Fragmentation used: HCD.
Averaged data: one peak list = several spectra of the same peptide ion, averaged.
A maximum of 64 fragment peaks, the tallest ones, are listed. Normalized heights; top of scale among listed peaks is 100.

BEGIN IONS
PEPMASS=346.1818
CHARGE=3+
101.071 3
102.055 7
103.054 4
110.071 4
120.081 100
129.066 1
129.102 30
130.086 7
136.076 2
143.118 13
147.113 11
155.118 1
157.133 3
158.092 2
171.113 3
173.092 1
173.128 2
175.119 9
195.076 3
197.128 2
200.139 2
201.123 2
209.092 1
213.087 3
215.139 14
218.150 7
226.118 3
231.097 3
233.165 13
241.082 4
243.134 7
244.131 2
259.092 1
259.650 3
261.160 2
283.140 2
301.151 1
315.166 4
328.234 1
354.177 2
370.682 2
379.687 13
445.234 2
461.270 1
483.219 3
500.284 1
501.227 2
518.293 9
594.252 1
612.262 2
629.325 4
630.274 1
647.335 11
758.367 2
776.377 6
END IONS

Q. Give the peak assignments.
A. [(102.055, "immonium E"), (120.081, "immonium F"), (129.102, "y1-H2O"), (130.086, "y1-NH3"), (147.113, "y1"), (200.139, "y2-H2O"), (201.123, "y2-NH3"), (215.139, "int. LE-CO"), (218.150, "y2"), (231.097, "int. EE-CO"), (233.165, "a2"), (241.082, "int. EE-H2O"), (243.134, "int. LE"), (244.131, "int. DK"), (259.092, "int. EE"), (259.650, "y5++"), (261.160, "b2"), (301.151, "int. GDK"), (315.166, "y6-H2O++"), (328.234, "y3-H2O"), (379.687, "y7-H2O++"), (445.234, "y8++"), (461.270, "y4"), (500.284, "y5-H2O"), (518.293, "y5"), (629.325, "y6-H2O"), (647.335, "y6"), (758.367, "y7-H2O"), (776.377, "y7")]

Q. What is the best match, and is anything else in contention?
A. FLEEGDKAK 0.99